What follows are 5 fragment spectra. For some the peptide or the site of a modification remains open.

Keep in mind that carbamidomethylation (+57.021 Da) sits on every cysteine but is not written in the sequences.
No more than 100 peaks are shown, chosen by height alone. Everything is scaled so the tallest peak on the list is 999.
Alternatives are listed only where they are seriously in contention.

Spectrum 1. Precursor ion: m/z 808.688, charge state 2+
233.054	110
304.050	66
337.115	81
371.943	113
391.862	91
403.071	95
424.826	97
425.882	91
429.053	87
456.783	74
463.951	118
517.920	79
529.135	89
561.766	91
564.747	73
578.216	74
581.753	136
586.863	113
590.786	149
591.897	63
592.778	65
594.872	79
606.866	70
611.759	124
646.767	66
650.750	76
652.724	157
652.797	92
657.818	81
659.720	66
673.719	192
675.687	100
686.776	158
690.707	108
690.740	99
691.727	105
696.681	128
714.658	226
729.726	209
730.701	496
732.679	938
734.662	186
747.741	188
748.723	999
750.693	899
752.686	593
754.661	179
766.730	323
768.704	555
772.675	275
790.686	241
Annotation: nothing assigned
Best match: unidentified

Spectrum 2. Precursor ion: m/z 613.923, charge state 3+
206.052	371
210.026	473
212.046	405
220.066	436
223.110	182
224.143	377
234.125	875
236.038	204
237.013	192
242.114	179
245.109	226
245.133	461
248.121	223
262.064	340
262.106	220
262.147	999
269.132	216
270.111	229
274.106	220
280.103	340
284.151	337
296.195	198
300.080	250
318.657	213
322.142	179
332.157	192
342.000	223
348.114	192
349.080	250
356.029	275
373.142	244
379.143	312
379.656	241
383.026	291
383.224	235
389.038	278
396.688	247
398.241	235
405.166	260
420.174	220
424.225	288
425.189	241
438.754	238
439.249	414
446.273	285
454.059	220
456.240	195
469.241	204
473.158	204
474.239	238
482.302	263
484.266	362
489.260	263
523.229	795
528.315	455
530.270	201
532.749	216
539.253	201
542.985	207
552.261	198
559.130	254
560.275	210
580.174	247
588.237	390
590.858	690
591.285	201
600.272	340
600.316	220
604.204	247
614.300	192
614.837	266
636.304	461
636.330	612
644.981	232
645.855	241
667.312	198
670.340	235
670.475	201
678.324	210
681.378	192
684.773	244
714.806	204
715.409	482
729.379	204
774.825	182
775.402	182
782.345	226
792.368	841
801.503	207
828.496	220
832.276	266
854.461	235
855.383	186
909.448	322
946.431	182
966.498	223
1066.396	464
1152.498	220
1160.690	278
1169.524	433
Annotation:
  489.260 y4
  245.133 y4 2+
  636.330 y5 +F
  909.448 y7 +SW
  274.106 b3 +ADS
  1169.524 y9-H2O
  774.825 y12-H2O 2+
Best match: ADSYESMM[+15.9949]SWFDNLK
Reliability: tentative
Competing matches: ADSYESM[+15.9949]MSWFDNLK, speculative
These differ only in where the modification sits.
Protein: Phosphatidylinositol 4,5-bisphosphate-binding protein SLM1 (SLM1, P40485)

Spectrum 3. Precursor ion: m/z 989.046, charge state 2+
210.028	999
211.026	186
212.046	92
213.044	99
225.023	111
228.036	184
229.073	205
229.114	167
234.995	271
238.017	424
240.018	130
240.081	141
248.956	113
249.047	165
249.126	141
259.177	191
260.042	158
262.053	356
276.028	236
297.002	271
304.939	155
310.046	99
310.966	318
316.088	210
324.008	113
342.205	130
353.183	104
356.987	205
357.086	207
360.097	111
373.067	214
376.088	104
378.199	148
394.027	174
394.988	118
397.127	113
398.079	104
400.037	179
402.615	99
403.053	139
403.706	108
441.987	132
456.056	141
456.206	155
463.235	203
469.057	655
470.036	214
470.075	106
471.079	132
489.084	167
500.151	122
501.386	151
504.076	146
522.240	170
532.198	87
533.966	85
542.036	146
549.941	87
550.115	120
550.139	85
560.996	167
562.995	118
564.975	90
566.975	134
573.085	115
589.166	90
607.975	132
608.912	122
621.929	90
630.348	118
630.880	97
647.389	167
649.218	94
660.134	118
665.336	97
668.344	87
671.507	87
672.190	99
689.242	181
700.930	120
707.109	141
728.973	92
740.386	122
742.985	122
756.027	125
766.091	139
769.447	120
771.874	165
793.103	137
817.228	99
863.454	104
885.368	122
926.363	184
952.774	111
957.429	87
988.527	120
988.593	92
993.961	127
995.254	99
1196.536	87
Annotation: nothing assigned
Best match: no confident match

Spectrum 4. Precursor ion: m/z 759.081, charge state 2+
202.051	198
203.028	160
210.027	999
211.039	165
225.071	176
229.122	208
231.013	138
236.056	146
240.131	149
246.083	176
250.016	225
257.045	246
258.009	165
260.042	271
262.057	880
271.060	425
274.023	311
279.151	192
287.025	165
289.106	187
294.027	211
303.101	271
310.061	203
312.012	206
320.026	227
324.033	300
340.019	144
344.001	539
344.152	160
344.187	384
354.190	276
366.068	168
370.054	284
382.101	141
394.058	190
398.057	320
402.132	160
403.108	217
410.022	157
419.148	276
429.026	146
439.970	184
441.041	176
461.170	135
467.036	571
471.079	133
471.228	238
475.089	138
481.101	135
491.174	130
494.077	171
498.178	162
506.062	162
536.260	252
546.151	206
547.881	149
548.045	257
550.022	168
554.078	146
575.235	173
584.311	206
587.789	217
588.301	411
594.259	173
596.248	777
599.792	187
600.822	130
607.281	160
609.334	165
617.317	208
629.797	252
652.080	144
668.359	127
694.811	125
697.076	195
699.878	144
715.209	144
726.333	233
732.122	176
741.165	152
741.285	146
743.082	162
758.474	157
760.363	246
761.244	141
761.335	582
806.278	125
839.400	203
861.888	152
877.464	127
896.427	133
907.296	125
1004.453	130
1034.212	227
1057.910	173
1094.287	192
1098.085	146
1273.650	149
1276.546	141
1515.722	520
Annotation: nothing assigned
Best match: not identified

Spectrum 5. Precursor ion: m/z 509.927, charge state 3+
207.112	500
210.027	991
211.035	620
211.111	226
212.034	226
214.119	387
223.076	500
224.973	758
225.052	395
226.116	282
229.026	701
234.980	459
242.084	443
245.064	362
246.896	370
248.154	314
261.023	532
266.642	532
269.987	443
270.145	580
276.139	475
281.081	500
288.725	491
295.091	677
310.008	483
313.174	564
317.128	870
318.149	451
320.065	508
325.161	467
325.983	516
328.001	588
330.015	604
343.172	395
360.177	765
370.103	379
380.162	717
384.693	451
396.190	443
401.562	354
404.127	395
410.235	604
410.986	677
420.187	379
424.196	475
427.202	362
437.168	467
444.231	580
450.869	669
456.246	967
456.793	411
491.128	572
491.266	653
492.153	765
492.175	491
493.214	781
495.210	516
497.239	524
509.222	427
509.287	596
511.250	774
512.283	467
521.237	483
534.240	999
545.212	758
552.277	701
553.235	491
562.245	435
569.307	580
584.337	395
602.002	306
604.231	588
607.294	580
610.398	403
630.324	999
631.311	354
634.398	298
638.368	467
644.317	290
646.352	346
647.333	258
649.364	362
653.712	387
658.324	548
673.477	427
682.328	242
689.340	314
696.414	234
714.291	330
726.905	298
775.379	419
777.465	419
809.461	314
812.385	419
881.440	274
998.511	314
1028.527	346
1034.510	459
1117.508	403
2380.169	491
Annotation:
  534.240 y4
  647.333 b6
  881.440 b8 +SF
Best match: LTPTSFSFLNNMR
Reliability: tentative

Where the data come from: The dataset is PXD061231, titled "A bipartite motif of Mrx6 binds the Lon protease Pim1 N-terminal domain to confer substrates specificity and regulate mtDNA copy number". Origin (species): Saccharomyces cerevisiae. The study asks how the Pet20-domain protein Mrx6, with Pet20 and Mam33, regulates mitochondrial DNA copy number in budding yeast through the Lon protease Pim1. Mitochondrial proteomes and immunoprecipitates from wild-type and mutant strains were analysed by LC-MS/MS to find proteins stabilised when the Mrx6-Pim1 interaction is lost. Cleavage enzyme: trypsin. Mass spectrometer used: impact II. Peaks come from MaxQuant's processed lists, in which most multiply charged fragments are given as 1+.